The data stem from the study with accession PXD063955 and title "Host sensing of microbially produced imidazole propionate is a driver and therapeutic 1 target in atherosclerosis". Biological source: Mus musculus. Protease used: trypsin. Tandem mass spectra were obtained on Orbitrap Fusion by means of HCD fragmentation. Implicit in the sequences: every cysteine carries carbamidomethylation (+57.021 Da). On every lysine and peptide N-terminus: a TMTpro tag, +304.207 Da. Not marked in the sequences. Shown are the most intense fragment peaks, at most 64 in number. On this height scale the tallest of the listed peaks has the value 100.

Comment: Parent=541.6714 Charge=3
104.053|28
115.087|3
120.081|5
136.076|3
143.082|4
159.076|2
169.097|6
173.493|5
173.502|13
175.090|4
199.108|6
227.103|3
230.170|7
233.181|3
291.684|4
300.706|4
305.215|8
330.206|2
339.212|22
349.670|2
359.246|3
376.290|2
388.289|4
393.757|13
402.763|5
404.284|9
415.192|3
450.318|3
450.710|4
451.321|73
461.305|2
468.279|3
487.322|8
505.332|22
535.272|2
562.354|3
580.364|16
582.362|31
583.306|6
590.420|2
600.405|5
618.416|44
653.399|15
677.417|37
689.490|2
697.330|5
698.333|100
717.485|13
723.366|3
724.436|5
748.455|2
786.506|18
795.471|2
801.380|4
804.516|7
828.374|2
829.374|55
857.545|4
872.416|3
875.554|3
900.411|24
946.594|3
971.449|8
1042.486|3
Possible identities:
* VTLVSAAPEK, probability 99%
Formula: C61[13C]14H129N13[15N]4O21 | Calculated mass: 1621.9900 Da | Backbone bonds with an ion: 9 of 9 | Order taken from the database: none
Fragment annotation: 451.321 -> y1, 618.416 -> b3, 677.417 -> y3, 339.212 -> y3 2+, 505.332 -> b2, 786.506 -> b5-H2O, 580.364 -> y2, 717.485 -> b4, 404.284 -> b1, 305.215 -> intact tag, 487.322 -> b2-H2O, 804.516 -> b5, 169.097 -> AP internal, 199.108 -> PE-CO internal, 600.405 -> b3-H2O, 857.545 -> b6-H2O, 143.082 -> AA internal, 115.087 -> AA-CO internal, 946.594 -> b7, 227.103 -> PE internal, 875.554 -> b6, 562.354 -> y2-H2O, 590.420 -> a3, 159.076 -> SA internal, 748.455 -> y4, 330.206 -> y3-H2O 2+, 376.290 -> a1, 689.490 -> a4
Probable second peptide in the scan: YDDMAAAMK/3 at m/z 541.95, with 582.362 -> y2, 583.306 -> b2, 653.399 -> y3, 698.333 -> b3, 724.436 -> y4, 795.471 -> y5, 829.374 -> b4, 900.411 -> b5, 971.449 -> b6, 1042.486 -> b7